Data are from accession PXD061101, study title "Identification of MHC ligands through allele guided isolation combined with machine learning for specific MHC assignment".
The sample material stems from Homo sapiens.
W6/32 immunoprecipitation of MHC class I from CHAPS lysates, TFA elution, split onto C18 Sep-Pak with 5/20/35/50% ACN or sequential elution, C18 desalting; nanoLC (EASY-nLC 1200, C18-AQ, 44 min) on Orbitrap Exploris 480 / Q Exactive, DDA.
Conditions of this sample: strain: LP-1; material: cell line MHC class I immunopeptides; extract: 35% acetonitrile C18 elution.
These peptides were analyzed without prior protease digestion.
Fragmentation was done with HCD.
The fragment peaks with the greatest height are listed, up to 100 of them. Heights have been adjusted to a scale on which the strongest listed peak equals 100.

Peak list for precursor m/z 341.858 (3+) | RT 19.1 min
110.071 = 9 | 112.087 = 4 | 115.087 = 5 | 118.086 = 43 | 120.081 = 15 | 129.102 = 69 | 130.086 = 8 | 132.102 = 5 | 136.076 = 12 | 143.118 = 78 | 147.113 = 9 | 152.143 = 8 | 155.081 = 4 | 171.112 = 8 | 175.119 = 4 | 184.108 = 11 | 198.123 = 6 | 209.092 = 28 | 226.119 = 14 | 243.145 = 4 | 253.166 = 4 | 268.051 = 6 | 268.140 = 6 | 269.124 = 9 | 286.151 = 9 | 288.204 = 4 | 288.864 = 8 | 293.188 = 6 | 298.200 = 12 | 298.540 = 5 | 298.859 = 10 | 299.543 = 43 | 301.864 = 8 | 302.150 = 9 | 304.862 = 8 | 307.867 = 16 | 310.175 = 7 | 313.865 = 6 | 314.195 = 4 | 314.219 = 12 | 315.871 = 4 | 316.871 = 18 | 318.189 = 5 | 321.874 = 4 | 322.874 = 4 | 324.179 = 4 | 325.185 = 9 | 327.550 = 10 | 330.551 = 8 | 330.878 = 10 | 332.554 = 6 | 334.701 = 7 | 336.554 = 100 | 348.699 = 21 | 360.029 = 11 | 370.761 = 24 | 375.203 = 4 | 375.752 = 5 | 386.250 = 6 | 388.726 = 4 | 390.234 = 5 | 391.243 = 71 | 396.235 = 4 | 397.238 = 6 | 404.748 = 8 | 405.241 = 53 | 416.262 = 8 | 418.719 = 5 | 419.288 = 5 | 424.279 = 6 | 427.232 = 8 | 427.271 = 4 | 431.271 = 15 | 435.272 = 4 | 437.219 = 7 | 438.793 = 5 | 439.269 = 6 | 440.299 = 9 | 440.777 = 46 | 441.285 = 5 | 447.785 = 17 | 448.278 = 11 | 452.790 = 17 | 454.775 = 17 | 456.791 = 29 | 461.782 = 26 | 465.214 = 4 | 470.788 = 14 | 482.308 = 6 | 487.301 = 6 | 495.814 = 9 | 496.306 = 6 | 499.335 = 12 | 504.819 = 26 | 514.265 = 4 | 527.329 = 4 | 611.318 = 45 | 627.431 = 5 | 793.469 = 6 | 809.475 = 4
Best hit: GINKPGFYK
Match confidence: very likely
Runners-up: none in contention
Formula: C49H74N12O12 | Theoretical neutral mass: 1022.5549 Da | Backbone bonds with an ion: 5 of 8 | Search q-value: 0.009 | Protein match: Whirlin (WHRN, Q9P202) | Protein positions: 398-406 | Precursor neutral mass: 1022.552 Da
Peak annotations:
imm F 120.081
y1-H2O 129.102
y1-NH3 130.086
imm Y 136.076
a2 143.118
y1 147.113
b2 171.112
b4-H2O²⁺ 198.123
y2 310.175
y7-NH3²⁺ 418.719
y7²⁺ 427.232
y4 514.265
y5 611.318